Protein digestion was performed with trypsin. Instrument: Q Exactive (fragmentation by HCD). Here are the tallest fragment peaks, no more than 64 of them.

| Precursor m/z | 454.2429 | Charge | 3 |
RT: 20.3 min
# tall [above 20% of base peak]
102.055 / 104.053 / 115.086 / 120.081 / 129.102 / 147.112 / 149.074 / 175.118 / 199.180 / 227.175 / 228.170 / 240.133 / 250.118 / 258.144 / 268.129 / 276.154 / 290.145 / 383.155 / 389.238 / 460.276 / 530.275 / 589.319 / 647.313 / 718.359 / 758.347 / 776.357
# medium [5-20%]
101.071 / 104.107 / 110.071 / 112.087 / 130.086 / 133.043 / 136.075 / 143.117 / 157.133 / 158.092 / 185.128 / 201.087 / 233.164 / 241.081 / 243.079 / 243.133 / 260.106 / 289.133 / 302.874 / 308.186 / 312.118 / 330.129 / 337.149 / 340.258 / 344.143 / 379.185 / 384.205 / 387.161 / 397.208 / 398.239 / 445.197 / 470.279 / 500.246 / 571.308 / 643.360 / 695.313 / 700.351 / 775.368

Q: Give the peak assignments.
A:
102.055	E immonium
129.102	y1-H2O
130.086	y1-NH3
133.043	a1
147.112	y1
258.144	y2-H2O
276.154	y2
289.133	b2
384.205	b3-H2O
389.238	y3
460.276	y4
530.275	b5
571.308	y5-H2O
589.319	y5
643.360	b6
700.351	y6-H2O
718.359	y6

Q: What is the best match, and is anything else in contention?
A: C[+57.0215]KLAGLEEALQ[+0.9840]K 99%

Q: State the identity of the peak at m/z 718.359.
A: The peak at m/z 718.359 belongs to y6, i.e. the last 6 residues (EEALQK), charge 1+.

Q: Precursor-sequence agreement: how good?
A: By calculation the m/z is 454.2429, which means an error of +0.1 ppm.

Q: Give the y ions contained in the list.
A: y1, y2, y3, y4, y5 and y6.

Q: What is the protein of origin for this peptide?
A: Keratin, type II cuticular Hb2 (Krt82, Q99M74), residues 378 to 389.